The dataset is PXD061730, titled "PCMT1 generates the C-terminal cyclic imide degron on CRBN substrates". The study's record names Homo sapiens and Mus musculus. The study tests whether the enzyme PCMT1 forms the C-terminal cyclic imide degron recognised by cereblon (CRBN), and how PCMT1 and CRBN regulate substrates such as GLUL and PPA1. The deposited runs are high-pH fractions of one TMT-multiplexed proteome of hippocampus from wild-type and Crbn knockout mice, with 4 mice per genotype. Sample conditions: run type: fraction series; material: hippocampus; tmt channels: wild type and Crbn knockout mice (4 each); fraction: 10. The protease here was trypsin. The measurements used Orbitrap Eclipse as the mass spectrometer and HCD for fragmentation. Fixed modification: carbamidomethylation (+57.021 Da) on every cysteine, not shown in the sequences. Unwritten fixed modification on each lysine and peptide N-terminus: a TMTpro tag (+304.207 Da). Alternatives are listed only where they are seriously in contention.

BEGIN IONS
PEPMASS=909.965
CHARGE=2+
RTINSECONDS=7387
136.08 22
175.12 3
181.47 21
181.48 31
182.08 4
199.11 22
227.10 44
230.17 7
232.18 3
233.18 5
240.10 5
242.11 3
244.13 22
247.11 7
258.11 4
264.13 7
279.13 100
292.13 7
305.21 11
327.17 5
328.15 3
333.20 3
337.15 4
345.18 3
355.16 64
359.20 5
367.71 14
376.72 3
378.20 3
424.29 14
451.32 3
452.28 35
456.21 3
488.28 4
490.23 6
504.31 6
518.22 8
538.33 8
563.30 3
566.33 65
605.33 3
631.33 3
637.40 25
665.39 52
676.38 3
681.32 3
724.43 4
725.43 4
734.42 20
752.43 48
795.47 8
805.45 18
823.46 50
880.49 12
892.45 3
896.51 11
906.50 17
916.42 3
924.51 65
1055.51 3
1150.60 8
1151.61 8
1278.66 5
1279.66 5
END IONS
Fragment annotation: y1 (182.08) | y2 (279.13) | y3 (378.20) | b1 (452.28) | b2 (566.33) | b3 (665.39) | b4 (752.43) | b5 (823.46) | b6 (924.51) | b8 (1150.60) | b9 (1278.66) | b4-H2O (734.42) | b5-H2O (805.45) | b6-H2O (906.50) | a1 (424.29) | a2 (538.33) | a3 (637.40) | a4 (724.43) | a5 (795.47) | a6 (896.51) | TP internal (199.11) | PE internal (227.10) | EQ-H2O internal (240.10) | EQ internal (258.11) | QY-CO internal (264.13) | QY internal (292.13) | TPE internal (328.15) | PEQ-H2O internal (337.15) | PEQ internal (355.16) | TPEQ internal (456.21) | PEQY internal (518.22) | imm Y (136.08) | whole tag (305.21) | b8 13C (1151.61) | b9 13C (1279.66)
Possible peptides:
  FNVSATPEQYVPY | very strong, 99%
Chemical formula: C79[13C]7H124N16[15N]2O25; Monoisotopic mass: 1817.9161 Da; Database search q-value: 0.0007; Source protein: NADH dehydrogenase [ubiquinone] 1 alpha subcomplex subunit 12 (Ndufa12, Q7TMF3); Location: 115-127; Neutral mass: 1817.915 Da; Residues the ladder does not order: P7-E8